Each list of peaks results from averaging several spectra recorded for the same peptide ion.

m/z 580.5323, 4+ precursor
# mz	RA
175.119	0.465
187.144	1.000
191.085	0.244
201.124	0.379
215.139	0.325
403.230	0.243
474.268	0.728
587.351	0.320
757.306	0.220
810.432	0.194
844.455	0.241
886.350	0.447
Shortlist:
- RYYGGC[Carbamidomethyl]EYVDIVEQLAIDR (0.90)
Modified residues: carbamidomethylation on C6; Intensity explained: 55%; Order not shown by the fragments: R1-C6, Y8-V12, E13-Q14, I17-D18
Labelled peaks:
- 175.119: y1
- 403.230: y3
- 474.268: y4
- 587.351: y5
- 844.455: y7
- 757.306: b6
- 886.350: b7

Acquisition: Species sampled: Escherichia coli. The method of fragmentation was HCD.